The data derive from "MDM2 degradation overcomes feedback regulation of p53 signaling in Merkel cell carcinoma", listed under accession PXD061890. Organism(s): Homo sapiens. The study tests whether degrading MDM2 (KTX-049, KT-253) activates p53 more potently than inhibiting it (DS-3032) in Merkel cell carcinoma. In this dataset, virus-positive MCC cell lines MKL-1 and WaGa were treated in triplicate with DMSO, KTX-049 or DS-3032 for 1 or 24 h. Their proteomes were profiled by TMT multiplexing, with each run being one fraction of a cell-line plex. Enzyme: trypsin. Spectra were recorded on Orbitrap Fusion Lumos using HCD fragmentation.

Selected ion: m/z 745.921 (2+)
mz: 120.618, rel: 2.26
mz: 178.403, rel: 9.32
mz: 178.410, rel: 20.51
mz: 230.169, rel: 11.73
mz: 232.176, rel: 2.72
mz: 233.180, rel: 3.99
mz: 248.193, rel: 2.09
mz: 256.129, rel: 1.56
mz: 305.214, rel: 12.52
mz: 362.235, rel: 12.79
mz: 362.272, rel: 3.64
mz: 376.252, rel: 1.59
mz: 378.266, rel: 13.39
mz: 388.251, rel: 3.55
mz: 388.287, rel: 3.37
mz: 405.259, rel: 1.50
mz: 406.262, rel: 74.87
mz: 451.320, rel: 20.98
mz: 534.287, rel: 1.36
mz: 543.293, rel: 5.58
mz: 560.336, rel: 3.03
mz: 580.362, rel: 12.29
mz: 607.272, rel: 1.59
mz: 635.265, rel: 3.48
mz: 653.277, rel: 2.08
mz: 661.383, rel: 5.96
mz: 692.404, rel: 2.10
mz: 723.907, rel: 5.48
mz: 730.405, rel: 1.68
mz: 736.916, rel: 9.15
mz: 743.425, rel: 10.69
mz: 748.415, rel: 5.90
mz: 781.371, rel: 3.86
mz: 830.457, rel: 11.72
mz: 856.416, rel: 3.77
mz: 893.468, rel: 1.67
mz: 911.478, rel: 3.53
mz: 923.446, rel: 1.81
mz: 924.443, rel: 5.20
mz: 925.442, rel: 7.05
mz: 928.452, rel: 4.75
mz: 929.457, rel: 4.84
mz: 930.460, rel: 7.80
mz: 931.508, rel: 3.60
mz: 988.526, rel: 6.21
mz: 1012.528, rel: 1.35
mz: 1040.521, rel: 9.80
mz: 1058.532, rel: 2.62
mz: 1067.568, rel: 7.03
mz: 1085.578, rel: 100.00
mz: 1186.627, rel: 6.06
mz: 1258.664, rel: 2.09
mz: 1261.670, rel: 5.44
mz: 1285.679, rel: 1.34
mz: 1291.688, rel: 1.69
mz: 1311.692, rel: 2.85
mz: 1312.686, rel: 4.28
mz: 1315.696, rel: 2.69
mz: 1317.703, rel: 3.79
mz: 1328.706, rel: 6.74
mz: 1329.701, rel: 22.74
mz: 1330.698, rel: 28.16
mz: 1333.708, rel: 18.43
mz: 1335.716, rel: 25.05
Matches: {"[+304.2071]-TPGTSYEK[+304.2071]": "99%"}
Modifications: a TMTpro tag on the N-terminus and a TMTpro tag on K8
Calculated monoisotopic mass: 1489.8274 Da
Explained intensity: 55%
Backbone bonds with an ion: 7 of 7
Taxon: Homo sapiens
Precursor neutral mass: 1489.827 Da
Residues the ladder does not order: none
Fragment assignments: [(256.129, "int(PGT)"), (305.214, "intact tag"), (378.266, "a1"), (406.262, "b1"), (451.320, "y1"), (534.287, "y7-H2O++"), (543.293, "y7++"), (560.336, "b3"), (580.362, "y2"), (635.265, "int(PGTSYE)"), (661.383, "b4"), (730.405, "b5-H2O"), (736.916, "precursor-H2O++"), (743.425, "y3"), (748.415, "b5"), (830.457, "y4"), (893.468, "b6-H2O"), (911.478, "b6"), (931.508, "y5"), (988.526, "y6"), (1012.528, "a7"), (1040.521, "b7"), (1067.568, "y7-H2O"), (1085.578, "y7")]